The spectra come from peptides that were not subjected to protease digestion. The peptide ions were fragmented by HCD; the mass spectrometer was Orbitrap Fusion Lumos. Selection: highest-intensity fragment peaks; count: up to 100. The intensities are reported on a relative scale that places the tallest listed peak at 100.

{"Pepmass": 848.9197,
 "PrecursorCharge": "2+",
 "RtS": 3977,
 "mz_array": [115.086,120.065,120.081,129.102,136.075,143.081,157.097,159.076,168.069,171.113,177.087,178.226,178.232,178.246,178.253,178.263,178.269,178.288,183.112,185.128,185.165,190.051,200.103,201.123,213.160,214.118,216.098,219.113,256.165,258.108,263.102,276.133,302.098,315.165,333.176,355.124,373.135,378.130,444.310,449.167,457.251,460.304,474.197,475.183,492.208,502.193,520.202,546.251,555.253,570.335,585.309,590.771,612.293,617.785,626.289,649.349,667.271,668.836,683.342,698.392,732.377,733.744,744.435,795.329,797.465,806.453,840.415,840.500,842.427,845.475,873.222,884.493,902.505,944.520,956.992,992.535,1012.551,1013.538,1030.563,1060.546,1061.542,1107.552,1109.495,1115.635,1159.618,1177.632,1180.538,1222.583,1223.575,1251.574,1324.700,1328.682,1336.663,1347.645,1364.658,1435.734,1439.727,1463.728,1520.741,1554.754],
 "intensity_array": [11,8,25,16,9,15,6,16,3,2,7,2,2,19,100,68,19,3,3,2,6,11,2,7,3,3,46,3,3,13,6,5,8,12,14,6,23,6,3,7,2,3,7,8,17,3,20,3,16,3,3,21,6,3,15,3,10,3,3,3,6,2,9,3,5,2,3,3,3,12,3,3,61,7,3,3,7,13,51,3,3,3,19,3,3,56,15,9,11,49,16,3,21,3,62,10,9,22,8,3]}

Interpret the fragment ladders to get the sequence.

A precursor at m/z 848.9197 with charge 2+ means a neutral mass of 1695.825 Da.

y series (read from the C-terminus; start 19.018, water plus a proton):
y1 120.065: +101.047 = T
y2 177.087: +57.022 = G
y 333.176: +156.089 = maybe R, or G + V; order not shown
y 744.435: +411.259 = a gap (residues unknown)
y 845.475: +101.040 = T
y 902.505: +57.030 = G
y 1030.563: +128.058 = Q
y 1177.632: +147.069 = F
y 1324.700: +147.068 = F
y 1439.727: +115.027 = D
y 1554.754: +115.027 = D
Last y -> MH+ (whole peptide): 142.08 = tentatively A + A

Take a proton (1.007) as the start and read the b series from the N-terminus:
b2 143.081: +142.074 = tentatively A + A
b3 258.108: +115.027 = D
b4 373.135: +115.027 = D
b5 520.202: +147.067 = F
b6 667.271: +147.069 = F
b7 795.329: +128.058 = Q
b 1109.495: +314.166 = maybe K + W; order not shown
b 1180.538: +71.043 = A
b 1251.574: +71.036 = A
b 1364.658: +113.084 = L/I
b 1463.728: +99.070 = V
b 1520.741: +57.013 = G
From the final b ion to the whole peptide (MH+ minus water): 158.08 = maybe A + S, or G + T; order not shown

Between the cleavages of b 1109.495 and y 744.435, by the precursor mass: 156.09 = R

Together the steps give [142.074 Da]DDFFQGTRAALVGGT, with each open stretch written as its mass. Mass does not tell L from I, so L stands for either.

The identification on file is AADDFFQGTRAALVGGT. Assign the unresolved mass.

- AA: calculated 142.074, observed 142.074
The peptide's calculated mass is 1695.822 Da.

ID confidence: very high
Ions assigned: 1364.658 [b13], 902.505 [y10], 1177.632 [y12], 1030.563 [y11], 1251.574 [b12], 216.098 [y3-18], 120.081 [Imm-F], 373.135 [b4], 1463.728 [b14], 1336.663 [a13], 590.771 [b11^2], 520.202 [b5], 1109.495 [b10], 492.208 [a5], 159.076 [y2-18], 129.102 [int(VG-28)], 1324.700 [y13], 555.253 [b10^2], 143.081 [b2], 1180.538 [b11], 626.289 [b12^2], 333.176 [y4], 258.108 [b3], 1013.538 [y11-17], 845.475 [y9], 315.165 [y4-18], 115.086 [a2], 1223.575 [a12], 1435.734 [a14], 667.271 [b6], 744.435 [y8], 1439.727 [y14], 120.065 [y1], 1520.741 [b15], 302.098 [int(ADD)], 1012.551 [y11-18], 449.167 [int(ADDF)], 177.087 [y2], 185.165 [int(LV-28)], 355.124 [b4-18], 378.130 [int(DDF)], 263.102 [int(DF)], 157.097 [int(VG)], 276.133 [int(FQ)], 256.165 [int(AAL)], 795.329 [b7], 1554.754 [y15], 213.160 [int(LV)], 546.251 [b10-18^2], 884.493 [y10-18], 1159.618 [y12-18], 214.118 [int(VGG)], 502.193 [b5-18], 185.128 [int(AL)]